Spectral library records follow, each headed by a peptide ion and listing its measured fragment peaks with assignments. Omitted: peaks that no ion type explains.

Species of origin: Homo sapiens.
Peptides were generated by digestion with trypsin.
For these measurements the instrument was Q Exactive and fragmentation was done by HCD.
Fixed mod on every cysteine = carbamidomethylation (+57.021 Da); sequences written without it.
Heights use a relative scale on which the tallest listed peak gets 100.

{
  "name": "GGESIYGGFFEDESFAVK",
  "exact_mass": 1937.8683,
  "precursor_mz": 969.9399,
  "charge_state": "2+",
  "mz_array": [136.075, 147.112, 244.092, 313.114, 331.125, 426.195, 464.288, 551.319, 1071.498, 1218.564, 1275.589, 1332.604, 1495.673],
  "intensity_array": [100, 55, 46, 89, 66, 32, 28, 38, 36, 29, 35, 66, 57],
  "assignment": ["imm(Y)", "y1", "b3", "b4-H2O", "b4", "b5-H2O", "y4", "y5", "y9", "y10", "y11", "y12", "y13"]
}
Match confidence: almost certain